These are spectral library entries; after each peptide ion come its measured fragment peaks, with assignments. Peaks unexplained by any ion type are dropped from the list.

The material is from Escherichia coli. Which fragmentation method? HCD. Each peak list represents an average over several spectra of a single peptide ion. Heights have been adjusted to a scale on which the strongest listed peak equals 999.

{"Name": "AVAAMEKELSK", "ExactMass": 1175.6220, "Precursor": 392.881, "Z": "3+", "peaks": [[84.045, 54, "imm. E-H2O"], [84.082, 264, "imm. K-NH3"], [86.097, 280, "imm. L/I"], [101.108, 14, "imm. K"], [102.056, 52, "imm. E"], [104.053, 290, "imm. M"], [115.087, 275, "AA-CO internal"], [129.103, 263, "y1-H2O+"], [130.087, 112, "y1-NH3+"], [143.082, 131, "AA internal"], [143.118, 999, "a2+"], [147.113, 137, "y1+"], [171.113, 253, "b2+"], [175.090, 73, "AM-CO internal"], [203.086, 36, "AM internal"], [216.135, 41, "y2-H2O+"], [233.096, 32, "ME-CO internal"], [234.146, 120, "y2+"], [242.151, 27, "b3+"], [261.091, 46, "ME internal"], [274.123, 23, "AAM internal"], [347.230, 63, "y3+"], [353.221, 14, "KEL-H2O internal"], [358.206, 22, "y6-H2O++"], [369.177, 26, "EKE-H2O internal"], [371.234, 36, "KEL internal"], [387.188, 22, "EKE internal"], [403.163, 12, "AAME internal"], [432.729, 134, "y7++"], [458.262, 46, "y4-H2O+"], [468.249, 140, "y8++"], [476.273, 76, "y4+"], [500.276, 18, "EKEL internal"], [503.767, 120, "y9++"], [518.229, 33, "MEKE internal"], [586.359, 17, "y5-H2O+"], [604.369, 117, "y5+"], [715.400, 52, "y6-H2O+"], [733.410, 167, "y6+"], [864.453, 114, "y7+"], [935.494, 39, "y8+"]]}
Estimated confidence: 0.99

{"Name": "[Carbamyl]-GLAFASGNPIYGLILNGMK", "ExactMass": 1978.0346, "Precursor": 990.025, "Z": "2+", "peaks": [[120.081, 164, "imm. F"], [129.103, 267, "y1-H2O+"], [130.087, 57, "y1-NH3+"], [136.076, 127, "imm. Y"], [147.113, 134, "y1+"], [186.124, 68, "a2+"], [214.119, 474, "b2+"], [285.156, 999, "b3+"], [335.174, 72, "y3+"], [341.218, 53, "ILN internal"], [432.190, 53, "y4-NH3+"], [432.224, 369, "b4+"], [449.218, 112, "y4+"], [503.261, 179, "b5+"], [544.312, 60, "PIYGL internal"], [562.302, 185, "y5+"], [675.387, 119, "y6+"], [845.492, 168, "y8+"], [1008.551, 190, "y9+"], [1218.690, 296, "y11+"], [1389.757, 80, "y13+"], [1476.784, 95, "y14+"], [1547.817, 58, "y15+"]]}
Estimated confidence: 0.99